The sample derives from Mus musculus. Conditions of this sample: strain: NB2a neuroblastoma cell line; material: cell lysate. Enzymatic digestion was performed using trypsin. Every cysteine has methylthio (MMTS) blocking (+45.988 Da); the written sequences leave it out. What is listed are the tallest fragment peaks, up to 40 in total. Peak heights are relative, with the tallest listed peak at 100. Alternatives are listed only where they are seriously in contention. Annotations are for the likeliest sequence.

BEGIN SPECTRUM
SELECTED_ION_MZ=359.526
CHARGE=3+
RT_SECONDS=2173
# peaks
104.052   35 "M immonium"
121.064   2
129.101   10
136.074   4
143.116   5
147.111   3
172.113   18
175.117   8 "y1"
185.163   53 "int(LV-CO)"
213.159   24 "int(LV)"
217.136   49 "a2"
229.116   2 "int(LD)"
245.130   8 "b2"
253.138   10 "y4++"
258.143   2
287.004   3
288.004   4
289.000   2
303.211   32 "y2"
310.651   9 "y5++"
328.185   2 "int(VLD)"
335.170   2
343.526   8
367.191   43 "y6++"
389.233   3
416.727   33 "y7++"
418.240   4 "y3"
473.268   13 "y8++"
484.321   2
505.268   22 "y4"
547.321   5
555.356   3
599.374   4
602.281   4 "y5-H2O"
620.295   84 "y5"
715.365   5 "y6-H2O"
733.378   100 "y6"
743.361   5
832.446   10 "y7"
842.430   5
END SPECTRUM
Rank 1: MLVLDSDKR
Certainty: almost certain
Modified residues: none | Share of listed intensity explained: 86% | From protein: Mitogen-activated protein kinase 14 (Mapk14, P47811) | Protein positions: 288-296 | Species: Mus musculus | Measured neutral mass: 1075.556 Da